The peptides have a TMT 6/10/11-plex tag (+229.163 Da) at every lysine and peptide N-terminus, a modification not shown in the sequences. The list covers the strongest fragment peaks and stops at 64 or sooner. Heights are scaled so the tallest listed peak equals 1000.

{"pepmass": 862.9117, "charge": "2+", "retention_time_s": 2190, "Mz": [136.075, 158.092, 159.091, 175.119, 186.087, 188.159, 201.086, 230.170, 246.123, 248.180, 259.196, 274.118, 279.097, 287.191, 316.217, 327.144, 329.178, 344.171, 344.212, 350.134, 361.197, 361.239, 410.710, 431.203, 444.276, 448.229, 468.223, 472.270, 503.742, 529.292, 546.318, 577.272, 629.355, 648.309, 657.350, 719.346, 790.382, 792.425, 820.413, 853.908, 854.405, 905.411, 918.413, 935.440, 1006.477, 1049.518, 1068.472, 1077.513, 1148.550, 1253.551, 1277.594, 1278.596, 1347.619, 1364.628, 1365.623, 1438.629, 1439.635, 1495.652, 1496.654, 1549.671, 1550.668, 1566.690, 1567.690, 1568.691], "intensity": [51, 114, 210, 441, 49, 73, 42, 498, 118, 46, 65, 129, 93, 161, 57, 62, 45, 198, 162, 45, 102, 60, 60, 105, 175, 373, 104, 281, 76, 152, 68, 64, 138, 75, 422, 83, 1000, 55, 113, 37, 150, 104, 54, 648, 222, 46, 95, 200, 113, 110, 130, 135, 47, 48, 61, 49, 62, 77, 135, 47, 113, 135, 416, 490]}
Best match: GGQGQYDAAAESWR
P(correct): 0.99
Modified residues: only the fixed ones; Formula: C71[13C]4H110N21[15N]O25; Intensity explained: 79%; Bonds covered: 13 of 13; Measured neutral mass: 1723.809 Da
Peaks accounted for: y7 (790.382) | b7 (935.440) | intact tag (230.170) | y1 (175.119) | b5 (657.350) | y3 (448.229) | b3 (472.270) | b8 (1006.477) | immonium W (159.091) | b9 (1077.513) | y2-NH3 (344.171) | a3 (444.276) | b2 (344.212) | b1 (287.191) | b4 (529.292) | prec-NH3²⁺ (854.405) | a5 (629.355) | b11 iso1 (1278.596) | b11 (1277.594) | internal SW (274.118) | internal SW-CO (246.123) | y1-NH3 (158.092) | b10 (1148.550) | b6 (820.413) | y11 (1253.551) | y3-NH3 (431.203) | y8 (905.411) | y2 (361.197) | y9 (1068.472) | internal YD (279.097) | y6 (719.346) | y5 (648.309) | a1 (259.196) | y4 (577.272) | y13 iso1 (1439.635) | b12 iso1 (1365.623) | a2 (316.217) | b7-NH3 (918.413) | immonium Y (136.075) | y13 (1438.629) | internal GQ (186.087) | b12 (1364.628) | a9 (1049.518) | internal YDA (350.134) | internal AE (201.086) | prec-H2O²⁺ (853.908)

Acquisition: The sample was sourced from Drosophila melanogaster. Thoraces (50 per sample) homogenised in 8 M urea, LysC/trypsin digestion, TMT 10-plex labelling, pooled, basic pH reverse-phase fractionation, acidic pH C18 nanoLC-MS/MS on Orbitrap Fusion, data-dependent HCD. Digest: trypsin. Instrument = Orbitrap Fusion; fragmentation = HCD.